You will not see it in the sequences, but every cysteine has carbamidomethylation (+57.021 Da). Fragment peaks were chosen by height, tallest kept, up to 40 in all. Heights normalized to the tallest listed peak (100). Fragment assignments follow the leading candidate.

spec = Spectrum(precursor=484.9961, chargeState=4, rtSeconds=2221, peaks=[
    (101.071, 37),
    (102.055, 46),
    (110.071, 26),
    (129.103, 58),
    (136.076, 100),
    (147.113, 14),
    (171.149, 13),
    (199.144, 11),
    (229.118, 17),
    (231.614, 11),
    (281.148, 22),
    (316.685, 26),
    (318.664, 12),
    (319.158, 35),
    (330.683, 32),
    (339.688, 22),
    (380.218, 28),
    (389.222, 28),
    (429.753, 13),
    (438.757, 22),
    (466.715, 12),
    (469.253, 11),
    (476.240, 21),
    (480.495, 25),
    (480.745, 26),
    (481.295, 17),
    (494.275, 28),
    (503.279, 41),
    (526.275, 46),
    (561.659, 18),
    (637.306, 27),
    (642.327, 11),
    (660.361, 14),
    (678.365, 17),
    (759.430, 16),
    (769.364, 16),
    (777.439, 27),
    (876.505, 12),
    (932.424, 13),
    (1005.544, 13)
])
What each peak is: y1 at 147.113; y4 at 469.253; y5 at 526.275; y7 at 769.364; y8 at 932.424; y8²⁺ at 466.715; b6 at 678.365; b6²⁺ at 339.688; b7 at 777.439; b7²⁺ at 389.222; b8 at 876.505; b8²⁺ at 438.757; b9 at 1005.544; b9²⁺ at 503.279; b11²⁺ at 642.327; y1-H2O at 129.103; y6-NH3 at 637.306; y6-NH3²⁺ at 319.158; b4-H2O²⁺ at 231.614; b5-H2O²⁺ at 281.148; b6-H2O at 660.361; b6-H2O²⁺ at 330.683; b7-H2O at 759.430; b7-H2O²⁺ at 380.218; b8-H2O²⁺ at 429.753; b9-H2O²⁺ at 494.275; a1 at 102.055; precursor-H2O⁴⁺ at 480.495; precursor-NH3⁴⁺ at 480.745; VV-CO internal at 171.149; VV internal at 199.144; VE internal at 229.118; imm Q at 101.071; imm H at 110.071; imm Y at 136.076
Interpretation: EGHRVVVVEYDQGGHQK [0.99]
Modifications: none; Chemical formula: C83H129N27O27; Mass error: +0.1 ppm; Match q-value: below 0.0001; Order not fixed by the main ion series: E1-V6, G14-Q16

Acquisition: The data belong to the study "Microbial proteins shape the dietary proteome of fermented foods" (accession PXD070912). Recorded for this sample: material: tempeh; extract: SDS lysate, S-Trap tryptic peptides. The digesting enzyme was trypsin. For these measurements the instrument was Orbitrap Exploris 480 and fragmentation was done by HCD.